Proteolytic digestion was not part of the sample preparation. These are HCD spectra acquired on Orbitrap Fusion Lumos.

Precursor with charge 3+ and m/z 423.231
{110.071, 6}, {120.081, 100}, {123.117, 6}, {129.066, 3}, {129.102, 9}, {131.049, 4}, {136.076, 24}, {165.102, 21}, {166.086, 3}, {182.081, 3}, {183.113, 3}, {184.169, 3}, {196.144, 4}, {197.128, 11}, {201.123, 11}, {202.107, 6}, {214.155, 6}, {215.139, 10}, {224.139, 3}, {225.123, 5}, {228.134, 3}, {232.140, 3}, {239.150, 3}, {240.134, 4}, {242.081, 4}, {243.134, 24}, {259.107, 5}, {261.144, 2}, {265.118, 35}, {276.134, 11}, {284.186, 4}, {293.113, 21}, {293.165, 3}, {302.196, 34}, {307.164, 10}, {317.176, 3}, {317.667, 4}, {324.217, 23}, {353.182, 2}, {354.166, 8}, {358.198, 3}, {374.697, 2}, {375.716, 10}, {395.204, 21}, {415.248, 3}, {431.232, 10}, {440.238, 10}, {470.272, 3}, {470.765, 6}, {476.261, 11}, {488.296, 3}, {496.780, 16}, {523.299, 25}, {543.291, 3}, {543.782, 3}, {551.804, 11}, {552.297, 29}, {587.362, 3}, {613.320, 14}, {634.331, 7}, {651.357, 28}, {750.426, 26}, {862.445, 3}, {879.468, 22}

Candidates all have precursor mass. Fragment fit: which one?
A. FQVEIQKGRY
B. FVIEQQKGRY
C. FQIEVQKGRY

FQIEVQKGRY, listed as C.

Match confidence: high
Interpreted peaks: 120.081 [Imm-F], 552.297 [y9-NH3++], 651.357 [y5], 750.426 [y6], 523.299 [y4], 136.076 [Imm-Y], 243.134 [IE internal], 879.468 [y7], 395.204 [y3], 496.780 [y8++], 551.804 [y9-H2O++], 276.134 [b2], 215.139 [IE-CO internal], 375.716 [y6++], 440.238 [y7++], 431.232 [y7-H2O++], 634.331 [y5-NH3], 259.107 [b2-NH3], 225.123 [IE-H2O internal], 317.667 [y5-NH3++], 862.445 [y7-NH3], 228.134 [VQ internal], 182.081 [y1]